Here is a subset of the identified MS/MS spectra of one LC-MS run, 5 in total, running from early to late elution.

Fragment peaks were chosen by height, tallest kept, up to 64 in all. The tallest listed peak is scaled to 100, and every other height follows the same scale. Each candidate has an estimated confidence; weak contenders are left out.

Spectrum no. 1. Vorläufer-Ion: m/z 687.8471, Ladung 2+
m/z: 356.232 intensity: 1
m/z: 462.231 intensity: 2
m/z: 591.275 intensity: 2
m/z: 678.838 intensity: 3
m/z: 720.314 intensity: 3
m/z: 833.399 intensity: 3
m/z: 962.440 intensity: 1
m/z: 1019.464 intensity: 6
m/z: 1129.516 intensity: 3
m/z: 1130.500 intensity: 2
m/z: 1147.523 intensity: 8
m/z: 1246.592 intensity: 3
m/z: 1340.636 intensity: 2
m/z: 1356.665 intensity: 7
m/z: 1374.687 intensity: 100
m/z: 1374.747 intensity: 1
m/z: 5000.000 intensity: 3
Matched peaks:
356.23 → b(3)+
462.23 → y(4)+
591.28 → y(5)+
678.84 → precursor-H2O++
720.31 → y(6)+
833.40 → y(7)+
962.44 → y(8)+
1019.46 → y(9)+
1129.52 → y(10)-H2O+
1130.50 → y(10)-NH3+
1147.52 → y(10)+
1246.59 → y(11)+
1374.69 → precursor+
Possible sequences:
  KVQGELEESAER [99%]
Mods: none; Bonds covered: 8 of 11; Order not shown by the fragments: S9-R12

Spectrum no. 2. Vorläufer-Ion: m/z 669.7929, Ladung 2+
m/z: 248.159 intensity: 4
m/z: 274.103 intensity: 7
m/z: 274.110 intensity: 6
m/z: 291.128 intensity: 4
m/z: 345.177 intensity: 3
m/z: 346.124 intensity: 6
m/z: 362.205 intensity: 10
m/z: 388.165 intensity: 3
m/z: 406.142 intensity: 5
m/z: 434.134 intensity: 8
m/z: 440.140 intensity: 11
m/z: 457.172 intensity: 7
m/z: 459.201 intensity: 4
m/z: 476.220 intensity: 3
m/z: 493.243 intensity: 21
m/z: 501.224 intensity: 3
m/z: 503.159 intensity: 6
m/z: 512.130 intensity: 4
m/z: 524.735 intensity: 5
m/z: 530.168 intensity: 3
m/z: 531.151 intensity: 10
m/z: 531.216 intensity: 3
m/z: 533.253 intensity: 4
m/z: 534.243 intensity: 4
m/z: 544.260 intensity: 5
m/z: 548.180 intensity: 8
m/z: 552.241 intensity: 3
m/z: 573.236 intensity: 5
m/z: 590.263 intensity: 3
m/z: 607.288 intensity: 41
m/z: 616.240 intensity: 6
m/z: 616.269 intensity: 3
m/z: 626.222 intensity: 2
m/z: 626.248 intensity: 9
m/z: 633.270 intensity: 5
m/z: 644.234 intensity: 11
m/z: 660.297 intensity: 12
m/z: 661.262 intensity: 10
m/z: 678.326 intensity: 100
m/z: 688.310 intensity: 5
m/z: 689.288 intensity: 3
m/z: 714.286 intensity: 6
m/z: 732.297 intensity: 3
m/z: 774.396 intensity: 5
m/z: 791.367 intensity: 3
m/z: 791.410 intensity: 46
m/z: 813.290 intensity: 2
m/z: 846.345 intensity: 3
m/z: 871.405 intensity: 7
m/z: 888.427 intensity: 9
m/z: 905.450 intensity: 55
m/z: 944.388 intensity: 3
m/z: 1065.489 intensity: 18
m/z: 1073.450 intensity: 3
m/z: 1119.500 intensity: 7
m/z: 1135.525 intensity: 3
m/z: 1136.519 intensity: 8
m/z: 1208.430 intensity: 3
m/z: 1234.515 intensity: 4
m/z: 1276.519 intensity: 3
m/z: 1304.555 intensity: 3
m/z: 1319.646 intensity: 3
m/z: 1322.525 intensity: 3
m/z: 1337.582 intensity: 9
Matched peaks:
248.16 → y(2)+
274.10 → b(3)+
345.18 → y(3)-NH3+
362.21 → y(3)+
388.17 → int. C[Carbamidomethyl]NL
406.14 → a(4)+
434.13 → b(4)+
459.20 → int. AC[Carbamidomethyl]NL
476.22 → y(4)-NH3+
493.24 → y(4)+
524.74 → y(9)-NH3++
530.17 → b(5)-H2O+
531.15 → b(5)-NH3+
533.25 → y(9)++
548.18 → b(5)+
590.26 → y(5)-NH3+
607.29 → y(5)+
633.27 → a(6)+
644.23 → b(6)-NH3+
661.26 → b(6)+
678.33 → y(6)+
714.29 → b(7)-H2O+
732.30 → b(7)+
774.40 → y(7)-NH3+
791.41 → y(7)+
846.35 → b(8)+
888.43 → y(8)-NH3+
905.45 → y(8)+
1065.49 → y(9)+
1119.50 → y(10)-NH3+
1136.52 → y(10)+
1234.52 → y(11)-NH3+
Possible sequences:
  SDAC[Carbamidomethyl]NLANMNTK [99%]
Mods: carbamidomethylation on C4; Bonds covered: 9 of 11; Order not shown by the fragments: S1-D2, T11-K12

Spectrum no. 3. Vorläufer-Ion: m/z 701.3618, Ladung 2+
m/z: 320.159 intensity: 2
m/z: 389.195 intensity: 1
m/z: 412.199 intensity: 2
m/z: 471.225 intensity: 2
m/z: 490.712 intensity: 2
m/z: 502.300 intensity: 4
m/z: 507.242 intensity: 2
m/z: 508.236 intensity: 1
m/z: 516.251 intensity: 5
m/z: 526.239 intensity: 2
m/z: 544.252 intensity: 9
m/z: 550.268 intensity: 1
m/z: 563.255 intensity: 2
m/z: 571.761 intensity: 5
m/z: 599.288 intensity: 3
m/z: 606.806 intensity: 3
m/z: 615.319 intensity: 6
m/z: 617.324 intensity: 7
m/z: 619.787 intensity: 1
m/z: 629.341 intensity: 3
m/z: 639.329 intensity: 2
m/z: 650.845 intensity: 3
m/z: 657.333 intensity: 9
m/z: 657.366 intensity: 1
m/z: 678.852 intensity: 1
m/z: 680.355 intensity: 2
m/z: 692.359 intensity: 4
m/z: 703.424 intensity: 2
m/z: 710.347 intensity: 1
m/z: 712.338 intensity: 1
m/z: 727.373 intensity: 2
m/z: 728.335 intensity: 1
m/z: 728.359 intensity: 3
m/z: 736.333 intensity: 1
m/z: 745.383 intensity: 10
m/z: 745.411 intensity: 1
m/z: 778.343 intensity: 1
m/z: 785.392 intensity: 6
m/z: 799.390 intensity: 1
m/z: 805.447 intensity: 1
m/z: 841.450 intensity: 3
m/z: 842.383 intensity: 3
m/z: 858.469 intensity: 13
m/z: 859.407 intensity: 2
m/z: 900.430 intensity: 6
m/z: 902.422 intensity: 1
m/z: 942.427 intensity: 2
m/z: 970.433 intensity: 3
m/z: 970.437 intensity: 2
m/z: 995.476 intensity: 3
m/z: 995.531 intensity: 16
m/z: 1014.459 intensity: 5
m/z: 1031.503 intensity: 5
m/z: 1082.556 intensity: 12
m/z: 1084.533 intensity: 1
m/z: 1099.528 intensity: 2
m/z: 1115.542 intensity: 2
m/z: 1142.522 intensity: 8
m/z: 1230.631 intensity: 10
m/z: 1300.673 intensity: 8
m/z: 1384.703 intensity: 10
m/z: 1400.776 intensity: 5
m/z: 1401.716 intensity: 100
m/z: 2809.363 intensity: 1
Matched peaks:
320.16 → b(3)+
502.30 → y(4)+
526.24 → b(5)-H2O+
544.25 → b(5)+
563.26 → b(10)-NH3++
571.76 → b(10)++
606.81 → y(10)-NH3++
615.32 → y(10)++
617.32 → y(5)+
619.79 → b(11)-NH3++
629.34 → a(6)+
639.33 → b(6)-H2O+
650.85 → y(11)++
657.33 → b(6)+
692.36 → precursor-H2O++
727.37 → y(6)-H2O+
728.36 → y(6)-NH3+
745.38 → y(6)+
785.39 → b(7)+
841.45 → y(7)-NH3+
858.47 → y(7)+
900.43 → b(8)+
995.53 → y(8)+
1014.46 → b(9)+
1082.56 → y(9)+
1142.52 → b(10)+
1300.67 → y(11)+
1401.72 → precursor+
Possible sequences:
  TAFSHLQDNQIK [99%]
Mods: none; Bonds covered: 10 of 11; Order not shown by the fragments: I11-K12

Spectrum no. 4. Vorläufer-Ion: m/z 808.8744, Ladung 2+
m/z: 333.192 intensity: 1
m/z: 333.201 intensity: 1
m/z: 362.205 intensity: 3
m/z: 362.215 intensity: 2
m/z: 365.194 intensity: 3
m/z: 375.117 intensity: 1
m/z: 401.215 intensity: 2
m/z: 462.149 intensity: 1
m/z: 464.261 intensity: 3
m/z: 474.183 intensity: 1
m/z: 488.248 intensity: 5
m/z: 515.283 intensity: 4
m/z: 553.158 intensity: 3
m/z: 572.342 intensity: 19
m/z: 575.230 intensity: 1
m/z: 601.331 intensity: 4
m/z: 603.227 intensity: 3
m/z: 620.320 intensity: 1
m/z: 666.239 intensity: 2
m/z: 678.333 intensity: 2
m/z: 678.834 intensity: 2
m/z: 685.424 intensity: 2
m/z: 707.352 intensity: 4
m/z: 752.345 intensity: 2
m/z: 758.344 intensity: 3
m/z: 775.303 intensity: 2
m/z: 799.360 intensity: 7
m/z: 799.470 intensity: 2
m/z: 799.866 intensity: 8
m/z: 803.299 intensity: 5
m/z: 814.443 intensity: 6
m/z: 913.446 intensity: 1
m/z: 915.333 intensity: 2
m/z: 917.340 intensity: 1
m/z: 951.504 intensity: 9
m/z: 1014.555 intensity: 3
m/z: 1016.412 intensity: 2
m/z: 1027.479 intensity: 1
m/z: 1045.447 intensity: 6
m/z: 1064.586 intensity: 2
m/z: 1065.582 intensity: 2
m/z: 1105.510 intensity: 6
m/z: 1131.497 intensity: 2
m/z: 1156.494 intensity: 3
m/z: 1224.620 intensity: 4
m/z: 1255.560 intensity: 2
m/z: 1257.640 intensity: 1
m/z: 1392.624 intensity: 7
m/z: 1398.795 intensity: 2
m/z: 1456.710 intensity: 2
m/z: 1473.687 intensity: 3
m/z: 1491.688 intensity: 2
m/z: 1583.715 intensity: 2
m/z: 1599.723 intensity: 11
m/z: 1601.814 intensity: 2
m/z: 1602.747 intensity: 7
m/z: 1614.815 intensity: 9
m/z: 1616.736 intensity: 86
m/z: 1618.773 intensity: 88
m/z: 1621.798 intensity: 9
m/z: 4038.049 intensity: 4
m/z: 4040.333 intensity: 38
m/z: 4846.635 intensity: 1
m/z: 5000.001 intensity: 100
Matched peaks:
375.12 → b(3)-H2O+
401.22 → y(3)+
488.25 → y(4)+
553.16 → b(4)+
601.33 → y(5)+
666.24 → b(5)+
678.33 → y(11)++
678.83 → y(11)++ M+1
775.30 → a(6)+
799.87 → precursor-H2O++
803.30 → b(6)+
814.44 → y(7)+
917.34 → b(7)+
951.50 → y(8)+
1016.41 → b(8)+
1064.59 → y(9)+
1065.58 → y(9)+ M+1
1224.62 → y(10)+
1456.71 → y(12)+
1616.74 → precursor+
Possible sequences:
  C[Carbamidomethyl]TMC[Carbamidomethyl]IHNVLSPER [90%]
Mods: carbamidomethylation on C1 and carbamidomethylation on C4; Bonds covered: 10 of 12; Order not shown by the fragments: P11-R13

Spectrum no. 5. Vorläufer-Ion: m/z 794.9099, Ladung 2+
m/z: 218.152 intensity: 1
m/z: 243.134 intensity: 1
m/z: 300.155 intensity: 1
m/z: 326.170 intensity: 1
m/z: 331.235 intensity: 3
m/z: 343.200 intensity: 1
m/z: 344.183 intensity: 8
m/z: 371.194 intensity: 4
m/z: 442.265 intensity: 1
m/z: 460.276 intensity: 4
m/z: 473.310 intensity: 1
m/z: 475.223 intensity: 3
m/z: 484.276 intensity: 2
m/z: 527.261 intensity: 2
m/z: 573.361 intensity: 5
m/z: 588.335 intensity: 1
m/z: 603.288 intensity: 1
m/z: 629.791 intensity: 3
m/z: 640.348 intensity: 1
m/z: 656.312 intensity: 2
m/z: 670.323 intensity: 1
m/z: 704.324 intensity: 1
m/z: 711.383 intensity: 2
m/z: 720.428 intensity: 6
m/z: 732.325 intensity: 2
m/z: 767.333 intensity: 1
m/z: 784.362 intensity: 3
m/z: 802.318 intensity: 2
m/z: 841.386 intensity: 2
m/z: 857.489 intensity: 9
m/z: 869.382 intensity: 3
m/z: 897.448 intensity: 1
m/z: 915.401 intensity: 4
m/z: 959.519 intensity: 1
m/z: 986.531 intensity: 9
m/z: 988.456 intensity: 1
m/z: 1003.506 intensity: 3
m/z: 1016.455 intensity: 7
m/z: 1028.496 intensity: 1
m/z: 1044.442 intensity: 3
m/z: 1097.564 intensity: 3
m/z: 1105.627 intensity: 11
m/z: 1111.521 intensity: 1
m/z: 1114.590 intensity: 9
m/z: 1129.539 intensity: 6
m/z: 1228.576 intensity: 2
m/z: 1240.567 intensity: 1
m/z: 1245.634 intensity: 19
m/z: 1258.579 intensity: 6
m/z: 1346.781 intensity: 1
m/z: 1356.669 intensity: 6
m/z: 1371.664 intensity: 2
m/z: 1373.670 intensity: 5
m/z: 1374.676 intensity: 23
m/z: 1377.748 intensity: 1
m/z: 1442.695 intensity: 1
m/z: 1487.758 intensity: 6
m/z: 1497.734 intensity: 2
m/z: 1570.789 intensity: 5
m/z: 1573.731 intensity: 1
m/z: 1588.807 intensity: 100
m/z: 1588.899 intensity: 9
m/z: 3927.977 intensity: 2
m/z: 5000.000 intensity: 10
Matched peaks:
218.15 → y(2)+
243.13 → int. LE
326.17 → b(3)-H2O+
331.24 → y(3)+
344.18 → b(3)+
442.27 → y(4)-H2O+
460.28 → y(4)+
475.22 → b(4)+
527.26 → int. EHFI
573.36 → y(5)+
603.29 → b(5)+
629.79 → b(10)++
704.32 → a(6)+
720.43 → y(6)+
732.33 → b(6)+
841.39 → a(7)+
857.49 → y(7)+
869.38 → b(7)+
986.53 → y(8)+
988.46 → a(8)+
1016.46 → b(8)+
1097.56 → y(9)-NH3+
1111.52 → b(9)-H2O+
1114.59 → y(9)+
1129.54 → b(9)+
1240.57 → b(10)-H2O+
1245.63 → y(10)+
1258.58 → b(10)+
1356.67 → y(11)-H2O+
1371.66 → b(11)+
1374.68 → y(11)+
1442.70 → b(12)+
1487.76 → y(12)+
1588.81 → precursor+
Possible sequences:
  TLEMQEHFIEIAK [99%]
Mods: none; Bonds covered: 12 of 12; Order not shown by the fragments: none

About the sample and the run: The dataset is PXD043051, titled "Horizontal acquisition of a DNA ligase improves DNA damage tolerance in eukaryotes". Sample: Adineta vaga. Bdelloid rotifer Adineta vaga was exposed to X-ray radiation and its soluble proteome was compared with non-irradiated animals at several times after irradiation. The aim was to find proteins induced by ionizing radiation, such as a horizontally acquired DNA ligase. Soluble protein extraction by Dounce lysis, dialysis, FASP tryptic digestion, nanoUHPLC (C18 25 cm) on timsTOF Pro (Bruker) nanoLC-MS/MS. Sample conditions: material: whole animal soluble protein extract. Peptides were generated by digestion with trypsin. Analysis was carried out on timsTOF Pro.